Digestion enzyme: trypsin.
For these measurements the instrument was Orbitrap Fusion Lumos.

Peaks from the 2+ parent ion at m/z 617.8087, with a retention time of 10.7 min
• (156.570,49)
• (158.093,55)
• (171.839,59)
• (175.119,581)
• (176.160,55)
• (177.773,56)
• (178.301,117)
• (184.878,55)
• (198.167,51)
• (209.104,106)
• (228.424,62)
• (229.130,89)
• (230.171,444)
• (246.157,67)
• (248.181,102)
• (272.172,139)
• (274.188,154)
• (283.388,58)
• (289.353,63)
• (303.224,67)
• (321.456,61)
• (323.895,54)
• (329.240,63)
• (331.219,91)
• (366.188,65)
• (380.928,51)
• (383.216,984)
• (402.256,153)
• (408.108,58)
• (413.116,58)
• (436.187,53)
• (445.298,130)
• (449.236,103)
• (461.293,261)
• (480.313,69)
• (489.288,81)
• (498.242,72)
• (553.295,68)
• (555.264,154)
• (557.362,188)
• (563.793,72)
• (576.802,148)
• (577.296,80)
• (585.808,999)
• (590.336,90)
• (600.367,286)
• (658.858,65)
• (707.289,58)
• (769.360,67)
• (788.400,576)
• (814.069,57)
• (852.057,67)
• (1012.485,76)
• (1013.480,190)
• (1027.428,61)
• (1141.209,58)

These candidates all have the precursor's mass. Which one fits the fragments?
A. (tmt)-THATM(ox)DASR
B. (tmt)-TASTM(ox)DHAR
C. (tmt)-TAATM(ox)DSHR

B = (tmt)-TASTM(ox)DHAR. The b and y ions that match come to 2 for A, 8 for B and 3 for C.

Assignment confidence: 0.99
Labelled peaks:
- y1 +R, 175.119
- y2 +A, 246.157
- y3 +H, 383.216
- y4 +D, 498.242
- b1 +(tmt)-T, 331.219
- b2 +A, 402.256
- b3 +S, 489.288
- b4 +T, 590.336
- y1-NH3, 158.093
- y2-NH3, 229.130
- y3-NH3, 366.188
- y7-CH4SO, 769.360
- b6-CH4SO, 788.400
- a1, 303.224
- a3, 461.293
- parent-CH4SO^2, 585.808
- cleaved tag, 230.171